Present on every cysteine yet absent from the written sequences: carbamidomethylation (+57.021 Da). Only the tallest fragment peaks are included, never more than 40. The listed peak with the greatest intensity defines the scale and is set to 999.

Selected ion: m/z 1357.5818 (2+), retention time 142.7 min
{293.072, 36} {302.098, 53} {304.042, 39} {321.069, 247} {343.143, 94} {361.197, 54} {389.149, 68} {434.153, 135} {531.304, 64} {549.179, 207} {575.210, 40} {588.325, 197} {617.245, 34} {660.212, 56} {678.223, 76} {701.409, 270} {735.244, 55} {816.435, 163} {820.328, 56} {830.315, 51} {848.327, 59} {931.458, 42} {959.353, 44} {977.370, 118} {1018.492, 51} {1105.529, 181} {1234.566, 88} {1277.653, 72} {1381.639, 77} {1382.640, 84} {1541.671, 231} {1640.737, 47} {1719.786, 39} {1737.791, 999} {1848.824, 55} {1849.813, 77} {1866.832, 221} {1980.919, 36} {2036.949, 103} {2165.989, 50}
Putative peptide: CCLDEGLEPVCFESSDDIGGLWR
Reliability: firm
PTMs: only the fixed ones | Elemental formula: C114H172N30O41S3 | Monoisotopic mass: 2713.1458 Da | Precursor mass error: +1.2 ppm | Observed mass: 2713.149 Da | Order not fixed by the main ion series: G20-L21, W22-R23
Ion assignments:
{293.072, 36} [a2] {302.098, 53} [internal DEG] {304.042, 39} [?] {321.069, 247} [b2] {343.143, 94} [?] {361.197, 54} [y2] {389.149, 68} [internal CLD] {434.153, 135} [b3] {531.304, 64} [y4] {549.179, 207} [b4] {575.210, 40} [?] {588.325, 197} [y5] {617.245, 34} [?] {660.212, 56} [b5-H2O] {678.223, 76} [b5] {701.409, 270} [y6] {735.244, 55} [b6] {816.435, 163} [y7] {820.328, 56} [a7] {830.315, 51} [b7-H2O] {848.327, 59} [b7] {931.458, 42} [y8] {959.353, 44} [b8-H2O] {977.370, 118} [b8] {1018.492, 51} [y9] {1105.529, 181} [y10] {1234.566, 88} [y11] {1277.653, 72} [?] {1381.639, 77} [y12] {1382.640, 84} [y12 isotope] {1541.671, 231} [y13] {1640.737, 47} [y14] {1719.786, 39} [y15-H2O] {1737.791, 999} [y15] {1848.824, 55} [y16-H2O] {1849.813, 77} [y16-NH3] {1866.832, 221} [y16] {1980.919, 36} [?] {2036.949, 103} [y18] {2165.989, 50} [y19]

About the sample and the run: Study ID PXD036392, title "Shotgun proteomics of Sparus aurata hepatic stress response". Taxonomy: Sparus aurata. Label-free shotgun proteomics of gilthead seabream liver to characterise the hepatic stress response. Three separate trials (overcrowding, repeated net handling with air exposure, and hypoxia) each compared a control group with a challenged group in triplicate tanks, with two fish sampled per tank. Recorded for this sample: material: liver; trial: net handling; time: 45 days. The proteins were cleaved with trypsin. Recorded on Q Exactive.